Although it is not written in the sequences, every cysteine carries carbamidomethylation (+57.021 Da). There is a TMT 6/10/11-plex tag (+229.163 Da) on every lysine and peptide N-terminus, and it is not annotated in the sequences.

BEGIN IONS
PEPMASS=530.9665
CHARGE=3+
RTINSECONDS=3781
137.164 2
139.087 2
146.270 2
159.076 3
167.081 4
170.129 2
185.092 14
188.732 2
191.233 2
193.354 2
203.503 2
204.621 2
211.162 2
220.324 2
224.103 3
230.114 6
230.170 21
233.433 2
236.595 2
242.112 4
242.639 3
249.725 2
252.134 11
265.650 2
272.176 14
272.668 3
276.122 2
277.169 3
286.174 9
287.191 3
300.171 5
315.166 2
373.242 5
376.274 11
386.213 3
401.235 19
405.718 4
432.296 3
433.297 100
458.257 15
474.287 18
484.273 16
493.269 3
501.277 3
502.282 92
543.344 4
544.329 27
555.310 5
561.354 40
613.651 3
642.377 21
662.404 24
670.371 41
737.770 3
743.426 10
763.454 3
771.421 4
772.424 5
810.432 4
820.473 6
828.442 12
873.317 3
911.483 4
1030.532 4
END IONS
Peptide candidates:
- GNTPATGTTQGK [confident]
Modifications: only the fixed ones; Calculated mass: 1589.8779 Da; Intensity explained: 77%; Species: Homo sapiens; Neutral mass: 1589.878 Da
Annotation:
433.297 → y2
502.282 → b3
670.371 → b5
561.354 → y3
544.329 → y3-NH3
662.404 → y4
642.377 → a5
230.170 → whole tag
401.235 → b2
474.287 → a3
484.273 → b3-H2O
828.442 → b7
376.274 → y1
743.426 → a6
230.114 → int TQ
820.473 → y6
373.242 → a2
543.344 → y3-H2O
771.421 → b6
810.432 → b7-H2O
1030.532 → b9
911.483 → b8-H2O
763.454 → y5
287.191 → b1
159.076 → int TG
272.668 → y3-NH3^2

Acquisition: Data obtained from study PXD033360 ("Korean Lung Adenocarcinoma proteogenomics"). The biological source of the sample is Homo sapiens. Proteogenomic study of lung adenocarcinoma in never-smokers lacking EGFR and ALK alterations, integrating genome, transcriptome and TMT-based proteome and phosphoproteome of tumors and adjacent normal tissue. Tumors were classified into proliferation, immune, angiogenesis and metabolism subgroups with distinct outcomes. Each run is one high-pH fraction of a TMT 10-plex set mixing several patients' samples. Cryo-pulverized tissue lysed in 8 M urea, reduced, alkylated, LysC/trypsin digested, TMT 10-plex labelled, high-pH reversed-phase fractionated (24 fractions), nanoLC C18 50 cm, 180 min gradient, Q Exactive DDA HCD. The sample: material: lung tissue; clinical group: never-smoker lung adenocarcinoma without EGFR or ALK alteration; extract: tryptic peptides, high-pH reversed-phase fraction, global proteome; fraction: 12. The protease here was trypsin. Which instrument and fragmentation? Q Exactive and HCD.